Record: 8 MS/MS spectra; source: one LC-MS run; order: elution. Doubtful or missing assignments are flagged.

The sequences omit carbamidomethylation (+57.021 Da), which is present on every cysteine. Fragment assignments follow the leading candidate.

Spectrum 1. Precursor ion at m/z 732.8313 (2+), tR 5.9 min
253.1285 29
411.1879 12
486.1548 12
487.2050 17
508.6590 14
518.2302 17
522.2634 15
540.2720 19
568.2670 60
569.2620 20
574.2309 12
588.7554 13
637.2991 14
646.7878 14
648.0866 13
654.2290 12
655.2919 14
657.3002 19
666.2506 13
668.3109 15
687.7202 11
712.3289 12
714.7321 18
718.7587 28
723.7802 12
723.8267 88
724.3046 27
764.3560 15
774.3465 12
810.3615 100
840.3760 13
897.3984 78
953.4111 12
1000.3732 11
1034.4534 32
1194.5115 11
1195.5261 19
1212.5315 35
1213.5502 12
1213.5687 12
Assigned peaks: 253.1285 = y(2) | 810.3615 = y(8) | 897.3984 = y(9) | 1034.4534 = y(10) | 668.3109 = y(13)^2 | 568.2670 = b(5) | 655.2919 = b(6) | 953.4111 = b(9) | 1212.5315 = b(12) | 637.2991 = b(6)-H2O | 411.1879 = b(8)-H2O^2 | 1194.5115 = b(12)-H2O | 1195.5261 = b(12)-NH3 | 646.7878 = b(13)-NH3^2 | 540.2720 = a(5) | 723.8267 = precursor-H2O^2 | 724.3046 = precursor-NH3^2
Match: ETSLHSPSNTSAPH (fairly high)
Formula: C60H93N19O24
Stretches of unproven order: T2-L4, P7-N9, T10-A12, P13-H14

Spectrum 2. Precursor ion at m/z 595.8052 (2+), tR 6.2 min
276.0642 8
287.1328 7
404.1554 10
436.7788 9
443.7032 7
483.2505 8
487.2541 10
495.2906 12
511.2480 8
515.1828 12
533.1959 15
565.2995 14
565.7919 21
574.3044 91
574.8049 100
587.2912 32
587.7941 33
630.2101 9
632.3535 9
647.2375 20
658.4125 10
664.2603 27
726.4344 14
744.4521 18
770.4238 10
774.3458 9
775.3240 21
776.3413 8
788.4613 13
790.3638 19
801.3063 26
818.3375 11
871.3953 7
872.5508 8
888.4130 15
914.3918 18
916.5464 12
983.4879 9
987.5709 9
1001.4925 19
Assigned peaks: 658.4125 = y(5) | 276.0642 = b(2) | 404.1554 = b(3) | 533.1959 = b(4) | 647.2375 = b(5) | 775.3240 = b(6) | 888.4130 = b(7) | 1001.4925 = b(8) | 770.4238 = y(6)-NH3 | 515.1828 = b(4)-H2O | 630.2101 = b(5)-NH3 | 871.3953 = b(7)-NH3 | 983.4879 = b(8)-H2O | 587.2912 = precursor-NH3^2 | 587.7941 = precursor-NH3^2 isotope
Match: CDKENKILK[Carbamyl] (medium); else CDKENK[Carbamyl]ILK (very low)
These differ only in where the modification sits.

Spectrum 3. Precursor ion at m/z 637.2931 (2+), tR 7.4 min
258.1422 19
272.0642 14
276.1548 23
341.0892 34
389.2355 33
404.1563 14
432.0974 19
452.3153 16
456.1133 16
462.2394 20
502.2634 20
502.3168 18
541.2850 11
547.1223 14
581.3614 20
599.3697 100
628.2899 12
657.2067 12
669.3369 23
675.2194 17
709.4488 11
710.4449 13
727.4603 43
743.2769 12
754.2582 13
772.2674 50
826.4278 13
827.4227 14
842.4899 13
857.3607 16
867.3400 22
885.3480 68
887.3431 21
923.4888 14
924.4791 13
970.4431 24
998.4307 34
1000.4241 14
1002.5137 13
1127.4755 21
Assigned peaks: 276.1548 = y(2) | 389.2355 = y(3) | 502.3168 = y(4) | 599.3697 = y(5) | 727.4603 = y(6) | 842.4899 = y(7) | 1002.5137 = y(8) | 272.0642 = b(2) | 432.0974 = b(3) | 547.1223 = b(4) | 675.2194 = b(5) | 772.2674 = b(6) | 885.3480 = b(7) | 998.4307 = b(8) | 1127.4755 = b(9) | 258.1422 = y(2)-H2O | 581.3614 = y(5)-H2O | 709.4488 = y(6)-H2O | 710.4449 = y(6)-NH3 | 657.2067 = b(5)-H2O | 754.2582 = b(6)-H2O | 867.3400 = b(7)-H2O | 857.3607 = a(7) | 970.4431 = a(8) | 628.2899 = precursor-H2O^2 | 404.1563 = CDK internal | 452.3153 = KPLL internal
Match: [Glu->pyro-Glu]-ECCDKPLLEK (fairly high)
Formula: C53H88N14O18S2
Stretches of unproven order: E1-C2

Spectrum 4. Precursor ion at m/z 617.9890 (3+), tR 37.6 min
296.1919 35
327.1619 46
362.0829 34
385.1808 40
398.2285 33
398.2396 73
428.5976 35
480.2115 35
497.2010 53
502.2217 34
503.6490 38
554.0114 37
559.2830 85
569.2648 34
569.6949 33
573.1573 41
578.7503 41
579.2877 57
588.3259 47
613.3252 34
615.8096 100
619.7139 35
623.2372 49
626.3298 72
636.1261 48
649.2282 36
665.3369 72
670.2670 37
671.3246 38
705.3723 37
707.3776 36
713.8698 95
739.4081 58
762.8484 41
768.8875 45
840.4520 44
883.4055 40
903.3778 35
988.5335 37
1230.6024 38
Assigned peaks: 626.3298 = y(6) | 739.4081 = y(7) | 840.4520 = y(8) | 1230.6024 = y(11) | 615.8096 = y(11)^2 | 665.3369 = y(12)^2 | 713.8698 = y(13)^2 | 327.1619 = b(4) | 296.1919 = VPV internal
Match: VASS[Dehydrated]VPVENFTIHGGLSR (very low); else VAS[Dehydrated]SVPVENFTIHGGLSR (very low)
These differ only in where the modification sits.

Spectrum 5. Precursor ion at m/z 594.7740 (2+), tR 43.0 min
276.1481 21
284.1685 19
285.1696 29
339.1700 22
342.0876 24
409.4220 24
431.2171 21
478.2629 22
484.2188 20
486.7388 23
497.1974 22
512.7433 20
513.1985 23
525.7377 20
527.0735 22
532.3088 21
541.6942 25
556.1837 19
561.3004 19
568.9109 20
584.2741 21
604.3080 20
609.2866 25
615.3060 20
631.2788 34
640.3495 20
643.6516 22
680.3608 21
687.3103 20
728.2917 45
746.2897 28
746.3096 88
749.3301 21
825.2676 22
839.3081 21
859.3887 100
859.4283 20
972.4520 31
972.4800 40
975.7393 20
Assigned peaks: 284.1685 = y(2) | 631.2788 = y(5) | 746.3096 = y(6) | 859.3887 = y(7) | 972.4800 = y(8) | 486.7388 = y(8)^2 | 687.3103 = b(6) | 728.2917 = y(6)-H2O
Match: SEILDEMSHK (high)
Formula: C49H81N13O19S
Stretches of unproven order: S1-E2, M7-S8, H9-K10

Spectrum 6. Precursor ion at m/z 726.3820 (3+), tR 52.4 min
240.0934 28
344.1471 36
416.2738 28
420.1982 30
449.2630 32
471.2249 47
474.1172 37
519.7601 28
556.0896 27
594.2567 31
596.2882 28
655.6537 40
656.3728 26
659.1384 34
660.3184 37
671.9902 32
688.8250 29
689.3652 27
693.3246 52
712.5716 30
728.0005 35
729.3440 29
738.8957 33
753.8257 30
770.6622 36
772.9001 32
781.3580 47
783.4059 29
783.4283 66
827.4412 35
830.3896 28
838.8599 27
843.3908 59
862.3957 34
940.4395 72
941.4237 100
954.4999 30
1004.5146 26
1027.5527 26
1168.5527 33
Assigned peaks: 660.3184 = y(7) | 729.3440 = y(8) | 843.3908 = y(9) | 940.4395 = y(10) | 1168.5527 = y(12) | 954.4999 = y(20)^2 | 783.4283 = b(9) | 738.8957 = y(15)-NH3^2 | 596.2882 = b(7)-NH3
Match: LVGQGASAVLLDLPNS[Dehydrated]GGEAQAK (low)

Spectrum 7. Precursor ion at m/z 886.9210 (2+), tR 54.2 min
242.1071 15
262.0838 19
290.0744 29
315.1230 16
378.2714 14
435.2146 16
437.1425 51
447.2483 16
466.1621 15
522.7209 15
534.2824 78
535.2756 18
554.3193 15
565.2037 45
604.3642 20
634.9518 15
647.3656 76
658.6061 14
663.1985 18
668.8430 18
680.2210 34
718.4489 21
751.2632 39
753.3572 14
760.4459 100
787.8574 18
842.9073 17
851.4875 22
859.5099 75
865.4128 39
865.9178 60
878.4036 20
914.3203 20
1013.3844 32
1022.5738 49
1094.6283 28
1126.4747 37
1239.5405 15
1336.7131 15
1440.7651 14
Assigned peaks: 447.2483 = y(3) | 534.2824 = y(4) | 647.3656 = y(5) | 760.4459 = y(6) | 859.5099 = y(7) | 1022.5738 = y(8) | 1336.7131 = y(11) | 668.8430 = y(11)^2 | 290.0744 = b(2) | 437.1425 = b(3) | 565.2037 = b(4) | 680.2210 = b(5) | 751.2632 = b(6) | 914.3203 = b(7) | 1013.3844 = b(8) | 1126.4747 = b(9) | 1239.5405 = b(10) | 663.1985 = b(5)-NH3 | 262.0838 = a(2) | 878.4036 = precursor-NH3^2 | 315.1230 = QDA internal
Match: CEFQDAYVLLSEK[Carbamyl]K (fairly high)
Formula: C78H121N19O26S
Stretches of unproven order: C1-E2, E12-K14

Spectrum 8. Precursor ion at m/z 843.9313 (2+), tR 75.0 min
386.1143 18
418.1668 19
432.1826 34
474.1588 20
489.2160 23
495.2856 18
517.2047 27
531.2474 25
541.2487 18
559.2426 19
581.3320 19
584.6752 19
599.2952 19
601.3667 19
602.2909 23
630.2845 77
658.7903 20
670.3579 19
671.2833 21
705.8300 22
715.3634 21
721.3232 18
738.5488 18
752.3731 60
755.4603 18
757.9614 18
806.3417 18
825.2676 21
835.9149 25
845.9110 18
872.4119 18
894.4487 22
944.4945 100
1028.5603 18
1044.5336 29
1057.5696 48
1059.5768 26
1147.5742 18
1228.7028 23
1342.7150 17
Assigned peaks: 944.4945 = y(8) | 1057.5696 = y(9) | 1342.7150 = y(12) | 517.2047 = b(5) | 630.2845 = b(6) | 872.4119 = b(8) | 602.2909 = a(6)
Match: ALCDGLIEELNQALK (fairly high)
Formula: C72H123N19O25S
Stretches of unproven order: A1-C3, D4-G5, E9-K15

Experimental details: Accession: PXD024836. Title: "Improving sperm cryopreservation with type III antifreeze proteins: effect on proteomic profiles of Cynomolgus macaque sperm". The protease used was trypsin. Note that the instrument was timsTOF Pro.